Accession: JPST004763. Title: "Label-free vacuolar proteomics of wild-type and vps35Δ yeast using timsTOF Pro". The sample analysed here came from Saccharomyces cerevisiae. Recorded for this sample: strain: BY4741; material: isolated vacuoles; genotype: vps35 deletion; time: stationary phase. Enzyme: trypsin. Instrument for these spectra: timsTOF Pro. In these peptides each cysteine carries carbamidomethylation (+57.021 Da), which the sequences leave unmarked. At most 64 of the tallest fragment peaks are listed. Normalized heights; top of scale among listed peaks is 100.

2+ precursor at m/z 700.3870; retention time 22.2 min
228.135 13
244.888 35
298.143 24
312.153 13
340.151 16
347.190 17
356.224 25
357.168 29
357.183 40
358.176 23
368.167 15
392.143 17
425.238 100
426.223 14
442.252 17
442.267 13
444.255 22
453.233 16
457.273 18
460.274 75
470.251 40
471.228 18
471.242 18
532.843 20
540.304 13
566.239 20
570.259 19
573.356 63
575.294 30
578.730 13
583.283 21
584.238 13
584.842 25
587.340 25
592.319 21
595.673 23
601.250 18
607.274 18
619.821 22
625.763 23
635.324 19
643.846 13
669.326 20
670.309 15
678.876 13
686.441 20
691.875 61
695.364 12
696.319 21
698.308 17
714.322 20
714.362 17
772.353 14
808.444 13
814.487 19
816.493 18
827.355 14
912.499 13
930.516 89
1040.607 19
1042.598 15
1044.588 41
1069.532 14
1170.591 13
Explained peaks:
m/z 347.190: y3
m/z 460.274: y4
m/z 573.356: y5
m/z 686.441: y6
m/z 930.516: y8
m/z 643.846: y11++
m/z 228.135: b2
m/z 357.183: b3
m/z 470.251: b4
m/z 714.322: b6
m/z 442.267: y4-H2O
m/z 912.499: y8-H2O
m/z 635.324: y11-NH3++
m/z 340.151: b3-NH3
m/z 453.233: b4-NH3
m/z 696.319: b6-H2O
m/z 691.875: p-NH3++
m/z 471.242: internal-LDEL
Call: LNELDELILEAK (0.99)
PTMs: none
Monoisotopic mass: 1398.7606 Da
Precursor error: -0.8 ppm
Matched intensity: 37%
Backbone bonds with an ion: 8 of 11
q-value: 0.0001
From protein: Kinetochore-associated protein NNF1 (NNF1, P47149)
Position in protein: 82-93
Taxon: Saccharomyces cerevisiae
Order not shown by the fragments: D5-E6, E10-K12